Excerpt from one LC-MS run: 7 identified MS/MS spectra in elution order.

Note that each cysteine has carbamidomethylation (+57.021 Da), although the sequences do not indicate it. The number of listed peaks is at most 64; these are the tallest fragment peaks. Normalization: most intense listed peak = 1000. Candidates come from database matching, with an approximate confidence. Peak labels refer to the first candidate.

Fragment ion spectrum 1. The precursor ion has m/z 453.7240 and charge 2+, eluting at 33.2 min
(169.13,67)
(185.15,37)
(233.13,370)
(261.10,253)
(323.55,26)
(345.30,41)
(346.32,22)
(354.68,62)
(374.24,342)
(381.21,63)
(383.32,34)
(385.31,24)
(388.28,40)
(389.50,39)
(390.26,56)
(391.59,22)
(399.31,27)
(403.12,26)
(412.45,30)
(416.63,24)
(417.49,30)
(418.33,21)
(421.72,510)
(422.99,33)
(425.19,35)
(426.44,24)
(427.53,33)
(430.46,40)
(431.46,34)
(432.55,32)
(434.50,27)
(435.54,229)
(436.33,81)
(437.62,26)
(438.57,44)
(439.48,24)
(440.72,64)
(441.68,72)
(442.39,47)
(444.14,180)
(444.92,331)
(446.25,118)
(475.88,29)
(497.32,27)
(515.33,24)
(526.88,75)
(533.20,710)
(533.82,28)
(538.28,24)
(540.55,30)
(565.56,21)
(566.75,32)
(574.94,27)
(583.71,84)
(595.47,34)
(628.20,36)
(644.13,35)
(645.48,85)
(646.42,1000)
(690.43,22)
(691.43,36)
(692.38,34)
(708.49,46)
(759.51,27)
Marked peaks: 185.15 y1, 233.13 a2, 261.10 b2, 345.30 y2, 374.24 b3, 444.92 precursor-H2O²⁺, 446.25 y3, 515.33 y4-H2O, 533.20 y4, 646.42 y5, 759.51 y6
Interpretation: M(+15.99)ILSTCR(+10.01) - firm

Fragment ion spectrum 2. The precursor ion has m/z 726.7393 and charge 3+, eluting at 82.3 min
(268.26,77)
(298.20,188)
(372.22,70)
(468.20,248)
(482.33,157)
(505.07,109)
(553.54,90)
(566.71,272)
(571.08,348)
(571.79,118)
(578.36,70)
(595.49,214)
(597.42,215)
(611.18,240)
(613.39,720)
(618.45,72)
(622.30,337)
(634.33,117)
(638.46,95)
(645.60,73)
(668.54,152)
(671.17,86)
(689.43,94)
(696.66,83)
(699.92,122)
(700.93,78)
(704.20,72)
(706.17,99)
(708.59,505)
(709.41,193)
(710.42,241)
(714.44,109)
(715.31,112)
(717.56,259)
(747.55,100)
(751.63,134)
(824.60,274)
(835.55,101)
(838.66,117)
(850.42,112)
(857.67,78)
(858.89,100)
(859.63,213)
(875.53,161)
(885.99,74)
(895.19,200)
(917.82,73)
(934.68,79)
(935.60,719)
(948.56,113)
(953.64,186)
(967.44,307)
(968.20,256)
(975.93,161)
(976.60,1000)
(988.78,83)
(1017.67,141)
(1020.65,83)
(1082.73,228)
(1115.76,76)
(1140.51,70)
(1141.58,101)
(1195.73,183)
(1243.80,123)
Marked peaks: 372.22 b3-H2O, 613.39 b11-H2O²⁺, 622.30 b11²⁺, 638.46 y5, 671.17 b12²⁺, 714.44 b13²⁺, 751.63 y13²⁺ or y6, 835.55 b15²⁺, 838.66 y7, 859.63 y15²⁺, 885.99 y16-H2O²⁺, 895.19 y16²⁺, 935.60 y8, 948.56 b17²⁺, 976.60 y17²⁺, 1115.76 b10, 1243.80 b11
Interpretation: LIYASETSNK(+8.01)QPSIELLQK(+8.01) - firm

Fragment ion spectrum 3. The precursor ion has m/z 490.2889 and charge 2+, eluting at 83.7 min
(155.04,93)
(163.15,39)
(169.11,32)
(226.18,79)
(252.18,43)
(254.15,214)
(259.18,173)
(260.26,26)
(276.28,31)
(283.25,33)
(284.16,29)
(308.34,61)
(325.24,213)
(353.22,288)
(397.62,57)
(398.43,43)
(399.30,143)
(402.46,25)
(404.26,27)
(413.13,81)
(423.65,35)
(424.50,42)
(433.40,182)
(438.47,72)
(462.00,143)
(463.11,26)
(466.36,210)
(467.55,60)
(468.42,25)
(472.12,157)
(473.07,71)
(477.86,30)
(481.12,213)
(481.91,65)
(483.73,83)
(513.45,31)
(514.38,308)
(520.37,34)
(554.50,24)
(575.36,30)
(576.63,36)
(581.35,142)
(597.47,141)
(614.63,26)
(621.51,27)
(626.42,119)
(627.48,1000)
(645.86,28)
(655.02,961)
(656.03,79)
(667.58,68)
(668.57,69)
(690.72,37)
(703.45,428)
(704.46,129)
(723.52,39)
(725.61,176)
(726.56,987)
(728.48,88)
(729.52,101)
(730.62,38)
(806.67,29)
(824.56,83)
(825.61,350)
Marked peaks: 155.04 b2 or y1, 226.18 a3, 252.18 y2, 254.15 b3, 325.24 a4, 353.22 b4, 399.30 y3, 462.00 y8²⁺, 466.36 b5, 467.55 b5+i, 514.38 y4, 581.35 b6, 627.48 y5, 726.56 y6, 728.48 b7, 825.61 y7
Interpretation: GPVVIDFPK(+8.01) - firm

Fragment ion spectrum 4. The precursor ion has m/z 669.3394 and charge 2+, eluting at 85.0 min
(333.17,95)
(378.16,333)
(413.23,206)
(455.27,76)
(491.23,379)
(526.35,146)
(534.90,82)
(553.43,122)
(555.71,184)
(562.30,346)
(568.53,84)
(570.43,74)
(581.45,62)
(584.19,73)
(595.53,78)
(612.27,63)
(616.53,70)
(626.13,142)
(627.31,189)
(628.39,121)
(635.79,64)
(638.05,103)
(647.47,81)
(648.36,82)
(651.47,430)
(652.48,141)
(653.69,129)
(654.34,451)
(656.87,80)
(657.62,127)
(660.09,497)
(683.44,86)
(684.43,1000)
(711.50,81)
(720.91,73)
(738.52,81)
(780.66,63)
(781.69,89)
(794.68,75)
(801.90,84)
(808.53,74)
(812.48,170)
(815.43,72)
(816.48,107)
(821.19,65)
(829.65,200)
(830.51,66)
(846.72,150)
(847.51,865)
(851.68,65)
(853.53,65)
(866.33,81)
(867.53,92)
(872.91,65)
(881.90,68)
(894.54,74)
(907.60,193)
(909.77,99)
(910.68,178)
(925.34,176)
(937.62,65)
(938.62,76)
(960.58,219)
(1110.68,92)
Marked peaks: 378.16 b3, 413.23 y3, 491.23 b4, 526.35 y4, 562.30 y9²⁺, 627.31 y5, 654.34 b5, 660.09 precursor-H2O²⁺, 684.43 y6, 711.50 b6, 812.48 b7, 847.51 y7, 960.58 y8
Interpretation: DVYLYGTINNR(+10.01) - firm

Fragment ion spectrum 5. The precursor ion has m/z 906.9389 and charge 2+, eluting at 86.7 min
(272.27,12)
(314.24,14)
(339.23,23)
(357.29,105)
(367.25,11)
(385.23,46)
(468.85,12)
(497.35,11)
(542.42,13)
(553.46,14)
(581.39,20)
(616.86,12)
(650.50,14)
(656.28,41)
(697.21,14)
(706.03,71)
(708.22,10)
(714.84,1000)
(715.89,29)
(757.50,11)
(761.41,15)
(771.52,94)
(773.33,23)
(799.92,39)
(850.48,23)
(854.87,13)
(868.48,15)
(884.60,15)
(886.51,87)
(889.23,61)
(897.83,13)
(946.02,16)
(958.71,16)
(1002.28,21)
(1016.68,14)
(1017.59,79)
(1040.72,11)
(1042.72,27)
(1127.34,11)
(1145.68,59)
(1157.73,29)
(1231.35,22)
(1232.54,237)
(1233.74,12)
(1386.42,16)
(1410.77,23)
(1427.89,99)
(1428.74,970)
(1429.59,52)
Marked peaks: 357.29 a4, 385.23 b4, 542.42 y4, 581.39 b6, 656.28 y5, 706.03 y12-H2O²⁺, 714.84 y12²⁺, 771.52 y6, 799.92 y14²⁺, 850.48 y15²⁺, 886.51 y7, 1017.59 y8, 1042.72 b10, 1145.68 y9, 1157.73 b11, 1232.54 y10, 1233.74 y10+i, 1410.77 y12-H2O, 1428.74 y12, 1429.59 y12+i
Interpretation: LTGIPVSQMDDNDIER(+10.01) - firm

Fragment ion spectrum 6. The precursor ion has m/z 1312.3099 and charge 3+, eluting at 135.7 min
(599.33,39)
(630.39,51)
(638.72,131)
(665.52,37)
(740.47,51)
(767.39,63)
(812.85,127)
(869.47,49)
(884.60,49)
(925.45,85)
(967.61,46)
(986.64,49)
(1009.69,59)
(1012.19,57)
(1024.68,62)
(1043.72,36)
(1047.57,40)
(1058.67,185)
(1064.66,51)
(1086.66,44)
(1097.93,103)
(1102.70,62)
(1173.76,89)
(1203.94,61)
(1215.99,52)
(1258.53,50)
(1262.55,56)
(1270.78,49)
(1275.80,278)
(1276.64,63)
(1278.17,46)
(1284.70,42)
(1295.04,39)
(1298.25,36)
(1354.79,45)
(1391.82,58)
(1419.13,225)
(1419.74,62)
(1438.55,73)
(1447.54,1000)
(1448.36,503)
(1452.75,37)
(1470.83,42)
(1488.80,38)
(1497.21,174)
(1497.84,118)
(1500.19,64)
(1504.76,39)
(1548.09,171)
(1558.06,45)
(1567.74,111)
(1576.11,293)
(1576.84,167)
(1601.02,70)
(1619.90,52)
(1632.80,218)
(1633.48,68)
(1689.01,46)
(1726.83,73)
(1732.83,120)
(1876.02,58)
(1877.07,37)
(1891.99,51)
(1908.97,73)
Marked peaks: 638.72 y10²⁺, 767.39 b8-H2O, 812.85 y13²⁺, 869.47 y14²⁺, 925.45 b10-H2O, 1012.19 y17²⁺, 1047.57 y18²⁺, 1275.80 y10, 1276.64 y10+i, 1284.70 b14, 1419.13 y25²⁺, 1447.54 b29²⁺ or y26²⁺, 1497.21 y27²⁺, 1576.11 y29²⁺, 1632.80 y30²⁺, 1732.83 y32²⁺
Interpretation: GVSVEAELGTVGGQEDDVVADGIIYADPK(+8.01)ECQELVEK(+8.01) - good

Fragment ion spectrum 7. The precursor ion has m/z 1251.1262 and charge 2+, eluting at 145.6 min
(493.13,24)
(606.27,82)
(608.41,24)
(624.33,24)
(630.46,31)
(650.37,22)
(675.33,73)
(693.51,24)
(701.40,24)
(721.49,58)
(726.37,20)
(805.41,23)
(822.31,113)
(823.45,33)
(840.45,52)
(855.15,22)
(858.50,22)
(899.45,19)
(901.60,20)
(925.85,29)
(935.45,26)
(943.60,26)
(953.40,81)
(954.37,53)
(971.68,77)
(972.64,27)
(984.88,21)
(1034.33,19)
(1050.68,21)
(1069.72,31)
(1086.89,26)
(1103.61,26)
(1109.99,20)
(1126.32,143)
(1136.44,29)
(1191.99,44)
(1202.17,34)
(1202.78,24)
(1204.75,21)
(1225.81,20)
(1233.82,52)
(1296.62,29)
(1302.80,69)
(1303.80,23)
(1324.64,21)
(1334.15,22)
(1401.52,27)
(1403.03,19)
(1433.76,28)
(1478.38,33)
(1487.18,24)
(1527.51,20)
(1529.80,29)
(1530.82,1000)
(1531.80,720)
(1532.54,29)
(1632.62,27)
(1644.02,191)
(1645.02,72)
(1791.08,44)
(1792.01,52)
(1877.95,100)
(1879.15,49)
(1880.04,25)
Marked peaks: 606.27 b5-H2O, 624.33 b5, 630.46 y6, 693.51 b6-H2O, 822.31 y15²⁺, 840.45 b7-H2O, 858.50 b7, 943.60 a8, 953.40 b8-H2O, 954.37 b8-H2O+i, 1050.68 b9-H2O, 1069.72 y10-NH3, 1086.89 y10, 1126.32 y20²⁺, 1302.80 y12, 1303.80 y12+i, 1433.76 y13, 1530.82 y14 or b13, 1644.02 y15, 1645.02 y15+i, 1791.08 y16, 1792.01 y16+i, 1877.95 y17, 1879.15 y17+i
Interpretation: SYPYISFIPMTDDVELSLAGFK(+8.01) - good

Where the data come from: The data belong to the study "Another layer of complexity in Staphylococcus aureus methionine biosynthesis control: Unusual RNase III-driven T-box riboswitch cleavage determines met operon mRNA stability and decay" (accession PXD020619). Sample source (organism): Staphylococcus aureus subsp. aureus str. Newman. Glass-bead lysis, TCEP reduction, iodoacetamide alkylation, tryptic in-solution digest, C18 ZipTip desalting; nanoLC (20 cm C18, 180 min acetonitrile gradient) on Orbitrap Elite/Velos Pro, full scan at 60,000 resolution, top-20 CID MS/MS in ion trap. Cleavage enzyme: trypsin. The technique used to fragment the peptides was CID. MS2 resolution: low (0.5 m/z tolerance).